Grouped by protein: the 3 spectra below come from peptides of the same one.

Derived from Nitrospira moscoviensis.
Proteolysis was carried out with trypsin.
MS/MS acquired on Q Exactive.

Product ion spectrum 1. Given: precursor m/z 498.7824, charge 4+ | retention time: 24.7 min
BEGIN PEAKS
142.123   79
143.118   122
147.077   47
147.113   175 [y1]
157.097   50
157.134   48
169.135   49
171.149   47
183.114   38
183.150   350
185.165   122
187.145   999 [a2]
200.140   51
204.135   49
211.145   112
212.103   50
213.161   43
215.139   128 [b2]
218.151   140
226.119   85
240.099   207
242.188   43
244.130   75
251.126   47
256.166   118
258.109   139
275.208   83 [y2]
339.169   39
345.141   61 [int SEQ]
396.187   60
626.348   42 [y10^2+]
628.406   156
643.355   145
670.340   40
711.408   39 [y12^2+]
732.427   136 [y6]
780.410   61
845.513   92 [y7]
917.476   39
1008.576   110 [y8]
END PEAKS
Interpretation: TIEQVGLDKYLSEQIKK
Confidence: firm

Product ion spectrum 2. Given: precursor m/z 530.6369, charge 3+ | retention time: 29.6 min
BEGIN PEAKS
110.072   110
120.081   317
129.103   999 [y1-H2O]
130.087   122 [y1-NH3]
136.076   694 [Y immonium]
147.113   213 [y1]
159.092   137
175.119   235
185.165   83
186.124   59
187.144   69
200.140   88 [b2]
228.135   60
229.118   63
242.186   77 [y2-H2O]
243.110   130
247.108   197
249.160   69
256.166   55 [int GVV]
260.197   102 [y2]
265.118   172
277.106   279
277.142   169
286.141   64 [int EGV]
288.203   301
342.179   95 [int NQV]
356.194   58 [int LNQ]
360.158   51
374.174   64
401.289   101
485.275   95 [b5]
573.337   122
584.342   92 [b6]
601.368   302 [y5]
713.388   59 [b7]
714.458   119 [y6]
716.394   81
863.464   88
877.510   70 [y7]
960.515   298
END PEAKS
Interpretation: AKEGVVEYLNQVLK
Confidence: firm
Looks chimeric with: EYVIKPFDAELLR (3+), giving 175.119 -> y1 | 288.203 -> y2 | 401.289 -> y3 | 716.394 -> y6 | 863.464 -> y7 | 960.515 -> y8

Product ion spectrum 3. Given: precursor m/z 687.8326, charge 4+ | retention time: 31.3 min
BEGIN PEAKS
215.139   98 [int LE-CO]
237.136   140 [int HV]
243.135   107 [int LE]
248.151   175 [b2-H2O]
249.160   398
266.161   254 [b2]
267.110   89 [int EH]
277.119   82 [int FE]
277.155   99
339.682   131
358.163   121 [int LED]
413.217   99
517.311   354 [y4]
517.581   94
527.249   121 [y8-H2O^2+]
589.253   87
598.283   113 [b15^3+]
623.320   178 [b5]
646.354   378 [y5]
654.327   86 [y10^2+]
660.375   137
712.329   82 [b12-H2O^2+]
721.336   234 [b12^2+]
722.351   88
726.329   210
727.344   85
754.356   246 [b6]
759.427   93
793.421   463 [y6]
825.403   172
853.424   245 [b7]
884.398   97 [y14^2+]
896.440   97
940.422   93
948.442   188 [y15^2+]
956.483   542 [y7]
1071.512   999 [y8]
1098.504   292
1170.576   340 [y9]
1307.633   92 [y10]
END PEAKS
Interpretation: HKLEDMVKDSEEHVDYFETQLR
Confidence: firm

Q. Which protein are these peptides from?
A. Bacterioferritin (bfrA, A0A0K2G9N6).

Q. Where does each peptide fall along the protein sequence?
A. AKEGVVEYLNQVLK (3-16), HKLEDMVKDSEEHVDYFETQLR (118-139), TIEQVGLDKYLSEQIKK (140-156).

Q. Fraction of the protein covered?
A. In residues: 53 of 156, or 34%.